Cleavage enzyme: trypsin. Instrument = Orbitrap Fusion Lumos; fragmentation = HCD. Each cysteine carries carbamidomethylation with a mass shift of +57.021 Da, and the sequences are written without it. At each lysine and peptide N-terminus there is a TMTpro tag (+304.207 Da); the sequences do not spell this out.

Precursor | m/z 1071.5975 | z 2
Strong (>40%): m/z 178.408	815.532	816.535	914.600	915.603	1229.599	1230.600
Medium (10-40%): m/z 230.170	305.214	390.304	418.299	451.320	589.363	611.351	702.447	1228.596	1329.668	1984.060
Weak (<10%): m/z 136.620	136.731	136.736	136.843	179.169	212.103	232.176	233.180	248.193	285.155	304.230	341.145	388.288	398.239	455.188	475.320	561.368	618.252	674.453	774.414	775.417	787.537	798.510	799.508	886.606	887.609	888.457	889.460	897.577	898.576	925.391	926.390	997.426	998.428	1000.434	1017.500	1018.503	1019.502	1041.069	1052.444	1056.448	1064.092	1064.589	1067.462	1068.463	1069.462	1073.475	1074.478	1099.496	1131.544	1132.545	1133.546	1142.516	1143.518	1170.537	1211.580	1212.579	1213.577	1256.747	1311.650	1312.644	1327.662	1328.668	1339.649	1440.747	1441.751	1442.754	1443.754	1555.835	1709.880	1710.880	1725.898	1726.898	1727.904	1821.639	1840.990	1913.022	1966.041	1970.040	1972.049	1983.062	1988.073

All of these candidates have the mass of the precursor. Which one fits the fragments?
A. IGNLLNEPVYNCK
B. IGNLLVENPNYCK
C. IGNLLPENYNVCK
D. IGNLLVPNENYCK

Candidate D: IGNLLVPNENYCK. The matched b and y ions number 10 for A, 13 for B, 10 for C and 15 for D.

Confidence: 0.99
Assigned peaks: int. GNL = 285.16, cleaved tag = 305.21, int. PNE = 341.15, a(1) = 390.30, int. GNLL = 398.24, b(1) = 418.30, y(1) = 451.32, int. PNEN = 455.19, b(2) = 475.32, a(3) = 561.37, b(3) = 589.36, y(2) = 611.35, int. PNENY = 618.25, a(4) = 674.45, b(4) = 702.45, y(3) = 774.41, a(5) = 787.54, b(5)-NH3 = 798.51, b(5) = 815.53, a(6) = 886.61, y(4) = 888.46, b(6)-NH3 = 897.58, b(6) = 914.60, y(5) = 1017.50, y(6) = 1131.54, y(7)-NH3 = 1211.58, y(7) = 1228.60, y(8) = 1327.66, y(9) = 1440.75